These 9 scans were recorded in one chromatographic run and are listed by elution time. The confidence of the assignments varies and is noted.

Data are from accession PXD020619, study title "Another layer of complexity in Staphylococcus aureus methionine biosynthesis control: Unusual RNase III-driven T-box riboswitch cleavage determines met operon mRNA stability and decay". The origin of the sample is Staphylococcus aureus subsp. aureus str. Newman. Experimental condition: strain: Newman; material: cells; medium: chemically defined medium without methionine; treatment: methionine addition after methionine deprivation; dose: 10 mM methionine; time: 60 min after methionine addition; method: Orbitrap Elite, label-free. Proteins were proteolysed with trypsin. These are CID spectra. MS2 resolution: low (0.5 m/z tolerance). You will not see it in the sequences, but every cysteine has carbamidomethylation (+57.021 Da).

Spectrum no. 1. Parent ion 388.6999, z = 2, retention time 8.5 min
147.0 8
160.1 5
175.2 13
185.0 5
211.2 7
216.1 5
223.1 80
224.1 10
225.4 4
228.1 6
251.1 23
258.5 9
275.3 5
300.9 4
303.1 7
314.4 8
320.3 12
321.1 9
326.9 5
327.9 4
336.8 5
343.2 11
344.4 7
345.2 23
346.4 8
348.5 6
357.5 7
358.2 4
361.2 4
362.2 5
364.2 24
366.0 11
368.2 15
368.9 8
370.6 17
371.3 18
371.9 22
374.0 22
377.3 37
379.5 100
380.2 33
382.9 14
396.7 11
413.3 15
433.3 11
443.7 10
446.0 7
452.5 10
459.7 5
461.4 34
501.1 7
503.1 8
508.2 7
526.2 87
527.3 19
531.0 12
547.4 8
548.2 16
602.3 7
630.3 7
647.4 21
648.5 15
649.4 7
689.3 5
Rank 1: no reliable match
Measured neutral mass: 775.385 Da

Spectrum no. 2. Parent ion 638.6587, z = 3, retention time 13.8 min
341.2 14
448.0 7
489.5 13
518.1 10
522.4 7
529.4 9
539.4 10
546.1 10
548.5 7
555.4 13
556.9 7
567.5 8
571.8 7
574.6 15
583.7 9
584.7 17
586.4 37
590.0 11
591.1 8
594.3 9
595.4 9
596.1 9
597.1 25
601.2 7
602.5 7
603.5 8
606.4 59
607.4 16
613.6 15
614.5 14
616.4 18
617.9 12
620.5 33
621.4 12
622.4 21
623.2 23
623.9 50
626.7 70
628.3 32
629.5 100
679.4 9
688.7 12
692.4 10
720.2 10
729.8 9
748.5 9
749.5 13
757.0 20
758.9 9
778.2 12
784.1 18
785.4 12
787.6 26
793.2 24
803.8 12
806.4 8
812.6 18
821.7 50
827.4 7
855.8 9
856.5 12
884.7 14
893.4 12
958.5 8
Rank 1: no peptide assigned
Measured neutral mass: 1912.954 Da

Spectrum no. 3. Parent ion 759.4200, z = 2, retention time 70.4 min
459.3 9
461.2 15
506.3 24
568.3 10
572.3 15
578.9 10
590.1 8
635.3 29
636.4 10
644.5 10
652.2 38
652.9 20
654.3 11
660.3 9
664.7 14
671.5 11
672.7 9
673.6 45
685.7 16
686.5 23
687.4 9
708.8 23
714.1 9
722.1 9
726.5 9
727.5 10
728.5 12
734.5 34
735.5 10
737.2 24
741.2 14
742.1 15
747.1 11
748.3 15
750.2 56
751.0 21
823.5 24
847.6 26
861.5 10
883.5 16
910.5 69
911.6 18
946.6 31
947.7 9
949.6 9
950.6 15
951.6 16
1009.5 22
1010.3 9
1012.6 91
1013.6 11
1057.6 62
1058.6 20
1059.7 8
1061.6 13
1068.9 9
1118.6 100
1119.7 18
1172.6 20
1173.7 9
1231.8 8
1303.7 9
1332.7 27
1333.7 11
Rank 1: TIFFVSHNLGQVR
ID confidence: probable, 90%
Mods: none
Bond coverage: 8 of 12
Measured neutral mass: 1516.825 Da
Stretches of unproven order: T1-I2, G10-R13
Ion assignments:
y_8 910.5
p-H2O++ 750.2
y_11++ 652.2
b_8 946.6
y_7 823.5
y_6 686.5
y_9 1009.5
y_8 M+1 911.6
y_5 572.3
y_10++ 578.9
y_4 459.3
y_11 1303.7
y_6 M+1 687.4
y_9 M+1 1010.3
b_8 M+1 947.7
b_5-H2O 590.1

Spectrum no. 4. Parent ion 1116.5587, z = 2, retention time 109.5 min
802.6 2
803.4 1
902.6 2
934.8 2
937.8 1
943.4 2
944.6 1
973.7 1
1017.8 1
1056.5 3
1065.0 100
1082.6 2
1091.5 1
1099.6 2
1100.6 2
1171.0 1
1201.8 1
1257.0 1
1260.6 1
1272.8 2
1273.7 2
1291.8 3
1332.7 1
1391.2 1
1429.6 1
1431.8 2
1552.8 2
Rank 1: unknown
Measured neutral mass: 2231.103 Da

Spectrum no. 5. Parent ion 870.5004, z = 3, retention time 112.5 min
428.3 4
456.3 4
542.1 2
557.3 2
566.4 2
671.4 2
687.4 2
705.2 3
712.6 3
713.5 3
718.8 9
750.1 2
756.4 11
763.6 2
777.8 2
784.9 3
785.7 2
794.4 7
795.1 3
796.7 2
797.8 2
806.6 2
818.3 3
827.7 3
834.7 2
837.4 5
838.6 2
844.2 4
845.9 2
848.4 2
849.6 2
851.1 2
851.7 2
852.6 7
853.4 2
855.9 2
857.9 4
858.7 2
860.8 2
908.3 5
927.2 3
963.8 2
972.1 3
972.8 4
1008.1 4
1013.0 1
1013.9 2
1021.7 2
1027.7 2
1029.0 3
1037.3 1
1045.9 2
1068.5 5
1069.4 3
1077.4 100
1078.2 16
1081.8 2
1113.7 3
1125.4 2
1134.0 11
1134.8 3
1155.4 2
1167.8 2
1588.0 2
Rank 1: (-17.03)-QNDLVKIDIRPLNVPRLVSHATK
ID confidence: likely, 70%
Alternative assignments: something else [unlikely, 30%]
Measured neutral mass: 2608.479 Da
Ion assignments:
b_19++ 1077.4
b_19+++ 718.8
y_18++ 1029.0
y_15++ 851.1

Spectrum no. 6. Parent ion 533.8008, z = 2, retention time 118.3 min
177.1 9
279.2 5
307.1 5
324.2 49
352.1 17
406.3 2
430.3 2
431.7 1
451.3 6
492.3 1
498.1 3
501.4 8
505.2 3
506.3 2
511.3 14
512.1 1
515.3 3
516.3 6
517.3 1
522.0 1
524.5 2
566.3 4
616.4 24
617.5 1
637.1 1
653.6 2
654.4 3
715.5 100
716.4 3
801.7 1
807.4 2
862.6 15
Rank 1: unassigned
Measured neutral mass: 1065.587 Da

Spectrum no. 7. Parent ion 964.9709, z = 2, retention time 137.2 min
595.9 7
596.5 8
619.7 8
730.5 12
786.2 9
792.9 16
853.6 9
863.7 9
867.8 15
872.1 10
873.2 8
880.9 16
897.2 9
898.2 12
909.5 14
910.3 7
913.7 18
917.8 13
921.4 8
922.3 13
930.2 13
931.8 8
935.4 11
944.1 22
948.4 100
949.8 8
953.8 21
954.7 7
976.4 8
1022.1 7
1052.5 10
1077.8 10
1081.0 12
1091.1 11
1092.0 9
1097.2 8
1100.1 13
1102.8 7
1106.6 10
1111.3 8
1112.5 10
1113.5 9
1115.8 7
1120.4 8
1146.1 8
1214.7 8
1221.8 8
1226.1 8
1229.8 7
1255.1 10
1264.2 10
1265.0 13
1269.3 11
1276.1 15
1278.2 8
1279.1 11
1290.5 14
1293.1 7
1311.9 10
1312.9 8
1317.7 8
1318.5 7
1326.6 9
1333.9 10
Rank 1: unidentified
Measured neutral mass: 1927.927 Da

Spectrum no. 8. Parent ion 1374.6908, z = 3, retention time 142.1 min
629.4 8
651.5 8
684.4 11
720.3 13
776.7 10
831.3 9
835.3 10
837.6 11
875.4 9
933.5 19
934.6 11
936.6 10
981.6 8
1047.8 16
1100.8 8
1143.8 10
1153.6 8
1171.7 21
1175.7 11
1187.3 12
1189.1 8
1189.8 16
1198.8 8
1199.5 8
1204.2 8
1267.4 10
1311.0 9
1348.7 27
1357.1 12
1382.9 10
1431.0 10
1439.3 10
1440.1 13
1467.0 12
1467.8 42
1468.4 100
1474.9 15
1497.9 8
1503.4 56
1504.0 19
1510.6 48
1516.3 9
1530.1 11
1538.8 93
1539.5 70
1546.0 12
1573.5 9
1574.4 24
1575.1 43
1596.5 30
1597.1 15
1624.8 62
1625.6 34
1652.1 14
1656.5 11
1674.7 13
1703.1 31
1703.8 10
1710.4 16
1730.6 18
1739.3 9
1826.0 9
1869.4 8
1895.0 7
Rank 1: no confident match
Measured neutral mass: 4121.051 Da

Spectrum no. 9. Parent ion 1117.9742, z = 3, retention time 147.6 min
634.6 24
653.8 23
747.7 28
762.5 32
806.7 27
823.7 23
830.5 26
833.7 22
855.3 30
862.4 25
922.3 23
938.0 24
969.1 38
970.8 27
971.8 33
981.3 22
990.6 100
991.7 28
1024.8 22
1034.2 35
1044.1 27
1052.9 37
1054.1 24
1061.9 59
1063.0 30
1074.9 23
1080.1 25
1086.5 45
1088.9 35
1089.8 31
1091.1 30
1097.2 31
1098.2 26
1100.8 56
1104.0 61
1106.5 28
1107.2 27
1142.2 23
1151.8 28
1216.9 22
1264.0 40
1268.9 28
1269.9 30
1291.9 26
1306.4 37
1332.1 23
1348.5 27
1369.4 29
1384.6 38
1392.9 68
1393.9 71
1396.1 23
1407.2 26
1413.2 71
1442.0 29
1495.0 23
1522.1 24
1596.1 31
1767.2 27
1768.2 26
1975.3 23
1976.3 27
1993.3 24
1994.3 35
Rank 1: unknown
Measured neutral mass: 3350.901 Da